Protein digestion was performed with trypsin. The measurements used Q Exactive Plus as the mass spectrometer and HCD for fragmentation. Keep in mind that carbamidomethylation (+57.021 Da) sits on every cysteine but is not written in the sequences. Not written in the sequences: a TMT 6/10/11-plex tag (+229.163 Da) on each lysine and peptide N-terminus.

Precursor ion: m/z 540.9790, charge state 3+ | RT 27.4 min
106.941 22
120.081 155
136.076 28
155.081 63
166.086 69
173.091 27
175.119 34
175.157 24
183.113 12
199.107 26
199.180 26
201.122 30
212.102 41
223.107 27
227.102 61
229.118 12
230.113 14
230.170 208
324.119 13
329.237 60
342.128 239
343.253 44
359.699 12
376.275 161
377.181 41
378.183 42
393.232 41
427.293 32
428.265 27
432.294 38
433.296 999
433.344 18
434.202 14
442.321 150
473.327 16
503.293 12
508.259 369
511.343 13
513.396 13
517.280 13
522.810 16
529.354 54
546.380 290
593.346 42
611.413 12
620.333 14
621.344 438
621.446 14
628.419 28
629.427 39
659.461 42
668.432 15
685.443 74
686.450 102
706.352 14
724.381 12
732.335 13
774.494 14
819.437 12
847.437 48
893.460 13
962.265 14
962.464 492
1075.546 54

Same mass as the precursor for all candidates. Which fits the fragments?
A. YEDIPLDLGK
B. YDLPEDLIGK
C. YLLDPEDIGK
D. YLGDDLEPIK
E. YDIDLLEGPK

It is B, YDLPEDLIGK. Series b and y, matched ions: 7 for A, 11 for B, 5 for C, 2 for D and 5 for E.

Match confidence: 0.99
Assigned peaks: 136.076 immonium Y | 199.107 internal-PE-CO | 201.122 internal-DL-CO | 227.102 internal-PE | 229.118 internal-DL | 230.170 cleaved tag | 324.119 internal-PED-H2O | 342.128 internal-PED | 376.275 y1 | 393.232 b1 | 433.296 y2 | 508.259 b2 | 529.354 y3-NH3 | 546.380 y3 | 593.346 a3 | 621.344 b3 | 659.461 y4 | 774.494 y5 | 819.437 a5 | 847.437 b5 | 962.464 b6 | 1075.546 b7